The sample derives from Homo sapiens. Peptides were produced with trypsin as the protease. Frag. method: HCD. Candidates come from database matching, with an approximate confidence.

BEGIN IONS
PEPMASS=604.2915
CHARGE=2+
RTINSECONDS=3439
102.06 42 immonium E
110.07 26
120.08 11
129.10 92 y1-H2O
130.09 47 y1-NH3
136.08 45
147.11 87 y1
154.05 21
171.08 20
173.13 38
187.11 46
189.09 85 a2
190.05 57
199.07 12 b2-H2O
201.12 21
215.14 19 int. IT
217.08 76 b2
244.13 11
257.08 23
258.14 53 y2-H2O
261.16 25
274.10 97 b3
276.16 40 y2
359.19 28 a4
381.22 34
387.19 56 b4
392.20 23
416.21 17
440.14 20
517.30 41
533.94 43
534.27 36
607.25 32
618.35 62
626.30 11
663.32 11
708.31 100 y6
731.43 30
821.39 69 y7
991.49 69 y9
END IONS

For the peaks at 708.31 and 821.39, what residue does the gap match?
The gap comes to 113.08. The residue that fits is leucine or isoleucine (L/I), residue mass 113.08.

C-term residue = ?
The residue is lysine (K).

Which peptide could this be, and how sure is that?
SEGLITSEN[Deamidated]EK, very high

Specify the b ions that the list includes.
b2, b3 and b4.

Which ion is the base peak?
The peak at m/z 708.31 belongs to y6, i.e. the last 6 residues (TSENEK), charge 1+.